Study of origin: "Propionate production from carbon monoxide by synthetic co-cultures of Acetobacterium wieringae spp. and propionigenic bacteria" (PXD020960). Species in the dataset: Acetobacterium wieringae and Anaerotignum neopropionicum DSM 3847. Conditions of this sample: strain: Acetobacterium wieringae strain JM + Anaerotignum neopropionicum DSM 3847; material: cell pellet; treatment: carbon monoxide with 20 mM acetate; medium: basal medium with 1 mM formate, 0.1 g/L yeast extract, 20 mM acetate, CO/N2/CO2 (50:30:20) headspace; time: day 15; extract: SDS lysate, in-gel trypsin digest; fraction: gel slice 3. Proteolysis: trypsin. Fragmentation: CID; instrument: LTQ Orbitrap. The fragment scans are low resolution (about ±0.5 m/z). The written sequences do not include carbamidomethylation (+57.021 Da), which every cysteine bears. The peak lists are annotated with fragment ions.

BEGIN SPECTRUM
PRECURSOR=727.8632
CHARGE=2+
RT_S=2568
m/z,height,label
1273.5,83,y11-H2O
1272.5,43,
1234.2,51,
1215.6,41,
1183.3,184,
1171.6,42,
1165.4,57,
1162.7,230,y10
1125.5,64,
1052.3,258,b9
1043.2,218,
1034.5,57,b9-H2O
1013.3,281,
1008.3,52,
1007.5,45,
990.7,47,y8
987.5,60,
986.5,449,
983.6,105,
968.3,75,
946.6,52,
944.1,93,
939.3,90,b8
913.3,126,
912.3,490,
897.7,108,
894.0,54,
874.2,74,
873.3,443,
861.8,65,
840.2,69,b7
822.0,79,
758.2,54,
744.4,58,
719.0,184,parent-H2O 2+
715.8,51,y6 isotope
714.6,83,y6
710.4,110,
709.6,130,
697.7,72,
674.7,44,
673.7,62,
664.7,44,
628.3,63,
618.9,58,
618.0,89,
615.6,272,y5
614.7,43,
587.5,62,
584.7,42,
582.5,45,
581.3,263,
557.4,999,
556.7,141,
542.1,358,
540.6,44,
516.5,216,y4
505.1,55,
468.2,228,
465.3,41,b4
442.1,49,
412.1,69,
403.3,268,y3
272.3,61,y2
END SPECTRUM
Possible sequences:
- YEGDEFVVLMPR: 0.90
PTMs: none | Chemical formula: C66H99N15O20S | Calculated mass: 1453.6912 Da | Share of listed intensity explained: 24% | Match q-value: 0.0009